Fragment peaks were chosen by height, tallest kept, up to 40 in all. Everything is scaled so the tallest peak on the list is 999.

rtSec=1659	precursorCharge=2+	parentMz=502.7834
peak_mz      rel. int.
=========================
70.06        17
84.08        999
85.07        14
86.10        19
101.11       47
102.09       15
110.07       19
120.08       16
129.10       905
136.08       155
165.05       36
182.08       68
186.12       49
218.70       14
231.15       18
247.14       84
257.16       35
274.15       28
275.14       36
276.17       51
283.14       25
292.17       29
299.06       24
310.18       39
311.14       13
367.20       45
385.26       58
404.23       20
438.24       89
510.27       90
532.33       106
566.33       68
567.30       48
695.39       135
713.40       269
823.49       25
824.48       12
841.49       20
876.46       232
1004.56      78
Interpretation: KYFKAGKY (secure, 99%)
Mods: none | Theoretical neutral mass: 1003.5491 Da | Intensity explained: 63% | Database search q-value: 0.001 | Source protein: Mitochondrial import receptor subunit TOM70 (TOMM70, O94826) | Species: Homo sapiens | Measured neutral mass: 1003.552 Da
Marked peaks:
mz,ion
84.08,immonium K-NH3
101.11,a1
120.08,immonium F
136.08,immonium Y
182.08,y1
257.16,internal-KAG
274.15,b2-H2O
275.14,b2-NH3
292.17,b2
310.18,y2
367.20,y3
385.26,internal-KAGK
404.23,internal-FKAG
438.24,y4
510.27,internal-YFKA
566.33,y5
695.39,b6
713.40,y6
823.49,b7
876.46,y7
1004.56,p

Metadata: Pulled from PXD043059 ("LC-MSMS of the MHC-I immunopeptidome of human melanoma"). The specimen is from Homo sapiens. Conditions of this sample: extract: MHC class I immunoprecipitated peptides. A protease was not used on the sample before the peptides were measured. MS used: orbitrap.